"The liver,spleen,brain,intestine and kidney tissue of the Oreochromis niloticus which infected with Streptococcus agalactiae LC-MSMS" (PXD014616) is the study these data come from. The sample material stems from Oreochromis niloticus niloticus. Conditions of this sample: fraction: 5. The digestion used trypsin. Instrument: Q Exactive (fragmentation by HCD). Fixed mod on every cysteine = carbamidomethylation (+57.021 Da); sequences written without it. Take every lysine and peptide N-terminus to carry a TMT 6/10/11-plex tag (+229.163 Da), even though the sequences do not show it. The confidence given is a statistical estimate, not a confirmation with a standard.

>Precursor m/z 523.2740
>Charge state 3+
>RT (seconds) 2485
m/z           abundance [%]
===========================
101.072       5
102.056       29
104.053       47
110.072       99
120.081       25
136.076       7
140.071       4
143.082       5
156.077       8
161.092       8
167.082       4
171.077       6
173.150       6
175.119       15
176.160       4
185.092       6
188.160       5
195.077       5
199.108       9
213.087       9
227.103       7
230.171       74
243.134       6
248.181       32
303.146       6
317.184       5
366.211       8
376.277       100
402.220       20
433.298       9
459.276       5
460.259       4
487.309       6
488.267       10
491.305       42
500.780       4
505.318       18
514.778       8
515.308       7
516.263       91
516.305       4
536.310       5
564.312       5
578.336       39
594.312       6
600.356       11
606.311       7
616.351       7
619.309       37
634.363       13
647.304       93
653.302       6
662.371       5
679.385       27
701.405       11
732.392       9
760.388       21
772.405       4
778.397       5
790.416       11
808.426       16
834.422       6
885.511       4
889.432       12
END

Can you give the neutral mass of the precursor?
(m/z − 1.00728) × 3 = 1566.800 Da.

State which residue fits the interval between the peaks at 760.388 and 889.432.
Between the peaks lies a gap of 129.044, matching glutamate (E), for which the residue mass is 129.043.

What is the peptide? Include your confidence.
{"GDNMLETSDK": "99%"}

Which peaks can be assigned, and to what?
102.06 is imm(E), 104.05 is imm(M), 230.17 is intact tag, 243.13 is int. LE, 376.28 is y1+, 402.22 is b2+, 488.27 is a3+, 491.31 is y2+, 516.26 is b3+, 578.34 is y3+, 619.31 is a4+, 647.30 is b4+, 679.39 is y4+, 732.39 is a5+, 760.39 is b5+, 790.42 is y5-H2O+, 808.43 is y5+, 889.43 is b6+

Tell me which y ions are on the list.
y1, y2, y3, y4 and y5.